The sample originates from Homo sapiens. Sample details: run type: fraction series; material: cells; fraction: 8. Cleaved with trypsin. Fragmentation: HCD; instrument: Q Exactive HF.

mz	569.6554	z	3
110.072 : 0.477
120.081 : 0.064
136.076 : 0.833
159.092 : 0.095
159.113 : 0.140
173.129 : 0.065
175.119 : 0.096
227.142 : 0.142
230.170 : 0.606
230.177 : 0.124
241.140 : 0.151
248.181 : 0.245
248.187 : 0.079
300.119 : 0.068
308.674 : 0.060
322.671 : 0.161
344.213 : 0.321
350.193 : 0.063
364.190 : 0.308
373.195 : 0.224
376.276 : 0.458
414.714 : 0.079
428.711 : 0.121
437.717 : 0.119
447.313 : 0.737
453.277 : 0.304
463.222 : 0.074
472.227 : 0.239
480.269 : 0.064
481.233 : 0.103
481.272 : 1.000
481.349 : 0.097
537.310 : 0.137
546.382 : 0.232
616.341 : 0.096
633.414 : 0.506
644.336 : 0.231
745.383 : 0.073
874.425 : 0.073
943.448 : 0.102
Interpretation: (+229.16)-NHYTESISVAK(+229.16)
ID confidence: almost certain
Calculated monoisotopic mass: 1705.9405 Da
Share of listed intensity explained: 82%
Cleavages seen: 10 of 10
Protein match: Sialidase-1 (NEU1, Q99519)
Position in protein: 398-408
Measured neutral mass: 1705.944 Da
Peak assignments:
immonium H 110.072
immonium Y 136.076
cleaved tag 230.170
b2²⁺ 241.140
b3²⁺ 322.671
b1 344.213
b4-H2O²⁺ 364.190
b4²⁺ 373.195
y1 376.276
b5-H2O²⁺ 428.711
b5²⁺ 437.717
y2 447.313
a2 453.277
b6-H2O²⁺ 472.227
b6²⁺ 481.233
b2 481.272
y3 546.382
a3 616.341
y4 633.414
b3 644.336
b4 745.383
b5 874.425
b6-H2O 943.448